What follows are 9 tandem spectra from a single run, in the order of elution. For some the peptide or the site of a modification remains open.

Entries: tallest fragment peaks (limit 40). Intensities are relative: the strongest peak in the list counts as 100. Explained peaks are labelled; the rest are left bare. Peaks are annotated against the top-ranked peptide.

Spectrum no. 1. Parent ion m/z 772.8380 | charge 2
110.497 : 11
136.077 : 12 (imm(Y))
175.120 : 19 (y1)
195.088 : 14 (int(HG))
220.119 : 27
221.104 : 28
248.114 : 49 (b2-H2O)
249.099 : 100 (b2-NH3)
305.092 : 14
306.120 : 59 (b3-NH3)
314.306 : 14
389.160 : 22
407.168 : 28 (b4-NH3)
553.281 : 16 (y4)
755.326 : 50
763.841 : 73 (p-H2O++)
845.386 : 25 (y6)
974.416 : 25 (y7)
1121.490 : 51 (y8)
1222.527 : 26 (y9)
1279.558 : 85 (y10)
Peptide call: QHGTFEYEYSQR
Probability: 0.90
Precursor mass error: -5.0 ppm
Bonds covered: 7 of 11
Protein: Splicing factor, proline- and glutamine-rich (SFPQ, P23246)
Residues the ladder does not order: Q1-H2, Y7-E8, Y9-Q11

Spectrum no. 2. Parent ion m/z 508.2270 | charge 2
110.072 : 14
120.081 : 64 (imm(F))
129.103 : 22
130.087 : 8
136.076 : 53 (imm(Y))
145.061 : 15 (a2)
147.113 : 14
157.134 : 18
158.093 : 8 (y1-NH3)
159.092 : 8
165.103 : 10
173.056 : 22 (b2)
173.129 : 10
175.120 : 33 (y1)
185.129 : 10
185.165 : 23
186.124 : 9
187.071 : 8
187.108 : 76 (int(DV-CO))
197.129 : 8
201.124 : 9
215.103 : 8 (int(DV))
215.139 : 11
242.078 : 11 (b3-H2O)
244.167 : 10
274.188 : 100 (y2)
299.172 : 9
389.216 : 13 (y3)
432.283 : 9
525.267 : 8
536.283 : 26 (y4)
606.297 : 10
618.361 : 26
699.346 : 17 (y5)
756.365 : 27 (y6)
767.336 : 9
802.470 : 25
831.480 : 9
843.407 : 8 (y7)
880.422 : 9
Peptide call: DGSGYFDVR
Probability: 0.99
Precursor mass error: -1.2 ppm
Bonds covered: 7 of 8
Protein: Acireductone dioxygenase (ADI1, Q9BV57)
Residues the ladder does not order: D1-G2

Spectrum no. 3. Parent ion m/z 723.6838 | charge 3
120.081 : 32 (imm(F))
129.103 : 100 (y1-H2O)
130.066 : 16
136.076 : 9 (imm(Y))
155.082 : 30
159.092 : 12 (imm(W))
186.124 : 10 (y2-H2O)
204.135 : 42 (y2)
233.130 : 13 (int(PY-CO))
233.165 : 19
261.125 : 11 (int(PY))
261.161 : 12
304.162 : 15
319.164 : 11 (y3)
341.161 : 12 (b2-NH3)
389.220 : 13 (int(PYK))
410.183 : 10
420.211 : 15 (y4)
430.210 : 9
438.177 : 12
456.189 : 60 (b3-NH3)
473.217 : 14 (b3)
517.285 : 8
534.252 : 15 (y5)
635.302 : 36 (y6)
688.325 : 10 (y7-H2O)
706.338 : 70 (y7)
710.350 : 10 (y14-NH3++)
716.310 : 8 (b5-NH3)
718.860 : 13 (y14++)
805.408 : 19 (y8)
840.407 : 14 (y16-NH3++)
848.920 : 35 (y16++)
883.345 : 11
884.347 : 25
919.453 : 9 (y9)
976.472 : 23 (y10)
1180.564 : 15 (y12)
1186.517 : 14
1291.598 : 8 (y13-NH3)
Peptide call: (+43.01)-KWDPYKQGFGNVATNTDGK
Probability: 0.80

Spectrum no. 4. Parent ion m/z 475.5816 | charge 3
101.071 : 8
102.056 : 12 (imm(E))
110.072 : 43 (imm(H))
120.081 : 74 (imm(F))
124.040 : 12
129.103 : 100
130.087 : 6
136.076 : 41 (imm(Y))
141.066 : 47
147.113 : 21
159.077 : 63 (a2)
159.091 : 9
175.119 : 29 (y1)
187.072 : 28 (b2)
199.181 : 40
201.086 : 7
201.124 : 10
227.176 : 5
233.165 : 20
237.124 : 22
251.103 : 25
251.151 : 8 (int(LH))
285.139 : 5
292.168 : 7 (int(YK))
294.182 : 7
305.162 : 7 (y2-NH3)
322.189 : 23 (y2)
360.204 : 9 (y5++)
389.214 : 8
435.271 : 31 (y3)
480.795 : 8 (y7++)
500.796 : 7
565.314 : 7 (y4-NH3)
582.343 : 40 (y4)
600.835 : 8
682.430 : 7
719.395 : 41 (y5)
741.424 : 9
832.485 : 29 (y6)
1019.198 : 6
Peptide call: GEDYKLHFIFR
Probability: 0.99
Precursor mass error: -1.3 ppm
Bonds covered: 8 of 10
Residues the ladder does not order: G1-E2, D3-Y4

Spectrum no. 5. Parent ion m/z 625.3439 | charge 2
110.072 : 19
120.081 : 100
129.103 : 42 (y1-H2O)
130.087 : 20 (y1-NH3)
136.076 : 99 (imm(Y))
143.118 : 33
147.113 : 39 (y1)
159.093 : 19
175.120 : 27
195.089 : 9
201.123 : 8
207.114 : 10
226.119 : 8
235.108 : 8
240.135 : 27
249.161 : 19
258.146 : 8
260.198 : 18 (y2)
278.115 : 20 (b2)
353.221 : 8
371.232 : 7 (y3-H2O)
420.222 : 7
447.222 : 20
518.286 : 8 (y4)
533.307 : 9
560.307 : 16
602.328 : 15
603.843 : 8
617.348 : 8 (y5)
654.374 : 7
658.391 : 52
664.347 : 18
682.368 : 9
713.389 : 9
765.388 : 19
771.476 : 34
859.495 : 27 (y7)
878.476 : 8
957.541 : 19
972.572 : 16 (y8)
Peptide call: (+43.01)-AYINKVEELK
Probability: 0.85
Precursor mass error: +1.5 ppm
Bonds covered: 6 of 9
Protein: Acyl-CoA-binding protein (DBI, P07108)
Residues the ladder does not order: A1-Y2, N4-K5

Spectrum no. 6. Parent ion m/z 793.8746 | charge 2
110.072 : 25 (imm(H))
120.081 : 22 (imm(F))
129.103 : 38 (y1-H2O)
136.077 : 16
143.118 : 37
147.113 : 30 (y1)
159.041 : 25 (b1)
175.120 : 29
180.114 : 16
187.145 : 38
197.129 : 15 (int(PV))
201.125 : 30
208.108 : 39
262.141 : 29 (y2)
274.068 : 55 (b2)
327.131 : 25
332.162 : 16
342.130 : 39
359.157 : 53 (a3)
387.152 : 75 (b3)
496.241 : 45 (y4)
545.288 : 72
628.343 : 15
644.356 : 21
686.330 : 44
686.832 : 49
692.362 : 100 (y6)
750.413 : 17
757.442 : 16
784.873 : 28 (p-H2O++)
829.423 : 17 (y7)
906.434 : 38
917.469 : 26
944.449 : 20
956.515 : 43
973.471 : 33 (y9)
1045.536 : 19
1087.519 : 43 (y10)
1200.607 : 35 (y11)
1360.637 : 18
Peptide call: (+43.01)-DDILNGSHPVSFDK
Probability: 0.90
Precursor mass error: -1.6 ppm
Bonds covered: 10 of 13
Protein: Talin-1 (TLN1, Q9Y490)
Residues the ladder does not order: G6-S7, P9-V10, S11-F12

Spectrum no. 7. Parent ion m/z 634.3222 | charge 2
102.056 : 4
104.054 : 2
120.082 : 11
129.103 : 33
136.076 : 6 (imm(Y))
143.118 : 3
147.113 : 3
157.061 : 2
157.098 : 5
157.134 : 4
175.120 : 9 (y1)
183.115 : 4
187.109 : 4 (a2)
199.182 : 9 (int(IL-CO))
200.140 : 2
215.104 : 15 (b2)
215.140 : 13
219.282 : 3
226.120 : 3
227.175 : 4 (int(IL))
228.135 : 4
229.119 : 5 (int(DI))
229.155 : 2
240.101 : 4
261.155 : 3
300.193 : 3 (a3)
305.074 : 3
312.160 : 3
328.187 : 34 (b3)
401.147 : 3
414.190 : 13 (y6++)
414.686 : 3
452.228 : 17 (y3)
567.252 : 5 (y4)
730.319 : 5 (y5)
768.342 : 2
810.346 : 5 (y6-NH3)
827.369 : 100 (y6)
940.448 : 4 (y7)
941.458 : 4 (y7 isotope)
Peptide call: VDILPYDYNR
Probability: 0.99
Precursor mass error: +4.3 ppm
Bonds covered: 7 of 9
Protein: Receptor-type tyrosine-protein phosphatase C (PTPRC, P08575)
Residues the ladder does not order: V1-D2, Y8-N9

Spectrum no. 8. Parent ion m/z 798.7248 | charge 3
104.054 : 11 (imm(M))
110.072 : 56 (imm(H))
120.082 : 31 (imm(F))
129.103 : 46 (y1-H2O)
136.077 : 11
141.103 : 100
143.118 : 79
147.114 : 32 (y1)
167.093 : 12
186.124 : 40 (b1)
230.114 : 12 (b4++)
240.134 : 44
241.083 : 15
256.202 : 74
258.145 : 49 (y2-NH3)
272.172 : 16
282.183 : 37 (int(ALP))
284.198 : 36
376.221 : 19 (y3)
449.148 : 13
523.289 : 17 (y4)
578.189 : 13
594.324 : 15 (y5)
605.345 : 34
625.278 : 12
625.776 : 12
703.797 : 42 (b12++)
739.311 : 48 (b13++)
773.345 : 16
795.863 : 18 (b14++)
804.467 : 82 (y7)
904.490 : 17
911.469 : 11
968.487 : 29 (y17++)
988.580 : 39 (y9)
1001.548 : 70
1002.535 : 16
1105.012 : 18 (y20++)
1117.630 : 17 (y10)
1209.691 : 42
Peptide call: (+57.02)-KGDTFSC(+57.02)MVGHEALPLAFTQK
Probability: 0.60
Other possibilities: K(+57.02)GDTFSC(+57.02)MVGHEALPLAFTQK [0.05]
The fragments leave the site open.

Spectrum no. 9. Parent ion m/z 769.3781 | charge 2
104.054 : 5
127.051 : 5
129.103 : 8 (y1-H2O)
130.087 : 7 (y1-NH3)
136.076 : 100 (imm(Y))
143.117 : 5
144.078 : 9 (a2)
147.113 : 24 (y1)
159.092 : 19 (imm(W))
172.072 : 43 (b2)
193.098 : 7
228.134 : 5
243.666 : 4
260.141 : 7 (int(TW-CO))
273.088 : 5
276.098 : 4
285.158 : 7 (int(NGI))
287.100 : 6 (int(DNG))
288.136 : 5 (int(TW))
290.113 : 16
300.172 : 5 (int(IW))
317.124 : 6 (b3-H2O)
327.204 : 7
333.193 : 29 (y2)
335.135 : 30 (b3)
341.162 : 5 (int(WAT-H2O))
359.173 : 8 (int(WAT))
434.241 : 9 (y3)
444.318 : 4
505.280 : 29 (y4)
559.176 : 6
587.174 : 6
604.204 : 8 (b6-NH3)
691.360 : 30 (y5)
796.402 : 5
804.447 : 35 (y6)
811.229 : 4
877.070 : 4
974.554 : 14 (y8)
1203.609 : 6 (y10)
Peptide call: NGYDNGIIWATWK
Probability: 0.99
Precursor mass error: +3.6 ppm
Bonds covered: 9 of 12
Protein: Fibrinogen gamma chain (FGG, P02679)
Residues the ladder does not order: N1-G2, D4-N5, G6-I7

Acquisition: The sample was sourced from Homo sapiens. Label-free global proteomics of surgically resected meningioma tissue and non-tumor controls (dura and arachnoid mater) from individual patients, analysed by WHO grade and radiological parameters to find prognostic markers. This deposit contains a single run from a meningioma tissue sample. Recorded for this sample: material: brain tumor tissue; clinical group: meningioma. Proteins were subjected to digestion with trypsin. Peptides were fragmented with HCD and the spectra were recorded on Q Exactive.